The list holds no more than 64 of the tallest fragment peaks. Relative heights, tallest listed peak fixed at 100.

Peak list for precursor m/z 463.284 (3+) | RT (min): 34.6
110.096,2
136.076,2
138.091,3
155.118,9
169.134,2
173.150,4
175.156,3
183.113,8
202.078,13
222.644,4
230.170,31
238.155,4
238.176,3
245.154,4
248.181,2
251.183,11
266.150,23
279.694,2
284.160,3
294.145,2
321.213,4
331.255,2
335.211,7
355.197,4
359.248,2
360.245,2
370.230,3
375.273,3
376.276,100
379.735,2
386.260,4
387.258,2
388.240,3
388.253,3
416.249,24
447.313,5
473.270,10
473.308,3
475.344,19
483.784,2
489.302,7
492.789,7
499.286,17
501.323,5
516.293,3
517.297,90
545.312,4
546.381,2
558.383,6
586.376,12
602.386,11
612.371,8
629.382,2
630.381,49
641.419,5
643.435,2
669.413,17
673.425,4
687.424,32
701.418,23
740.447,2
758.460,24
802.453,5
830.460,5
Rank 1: [TMT6plex]-WTLAET[Dehydrated]VK[TMT6plex]
Certainty: probable
Mods: a TMT 6/10/11-plex tag on the N-terminus, dehydration on T6 and a TMT 6/10/11-plex tag on K8; Elemental formula: C60[13C]8H108N12[15N]2O16; Calculated mass: 1386.8277 Da; Cleavages seen: 7 of 7; Observed mass: 1386.830 Da; Order taken from the database: none
Marked peaks:
110.096,2 [?]
136.076,2 [?]
138.091,3 [?]
155.118,9 [internal-T[Dehydrated]V-CO]
169.134,2 [?]
173.150,4 [?]
175.156,3 [?]
183.113,8 [internal-T[Dehydrated]V]
202.078,13 [?]
222.644,4 [?]
230.170,31 [cleaved tag]
238.155,4 [?]
238.176,3 [y2++]
245.154,4 [?]
248.181,2 [?]
251.183,11 [?]
266.150,23 [?]
279.694,2 [y3++]
284.160,3 [?]
294.145,2 [?]
321.213,4 [?]
331.255,2 [?]
335.211,7 [y4-H2O++]
355.197,4 [?]
359.248,2 [y1-NH3]
360.245,2 [?]
370.230,3 [?]
375.273,3 [?]
376.276,100 [y1]
379.735,2 [y5++]
386.260,4 [?]
387.258,2 [?]
388.240,3 [?]
388.253,3 [a1]
416.249,24 [b1]
447.313,5 [?]
473.270,10 [?]
473.308,3 [?]
475.344,19 [y2]
483.784,2 [?]
489.302,7 [a2]
492.789,7 [?]
499.286,17 [b2-H2O]
501.323,5 [?]
516.293,3 [?]
517.297,90 [b2]
545.312,4 [?]
546.381,2 [?]
558.383,6 [y3]
586.376,12 [?]
602.386,11 [a3]
612.371,8 [b3-H2O]
629.382,2 [?]
630.381,49 [b3]
641.419,5 [?]
643.435,2 [?]
669.413,17 [y4-H2O]
673.425,4 [a4]
687.424,32 [y4]
701.418,23 [b4]
740.447,2 [y5-H2O]
758.460,24 [y5]
802.453,5 [?]
830.460,5 [b5]

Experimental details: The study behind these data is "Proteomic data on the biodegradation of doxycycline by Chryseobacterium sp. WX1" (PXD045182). Species of origin: Chryseobacterium sp. P567. Sample details: strain: WX1; material: cells; time: 24 h; medium: doxycycline degradation medium. The digestion used trypsin. Instrument = Orbitrap Exploris 480; fragmentation = HCD.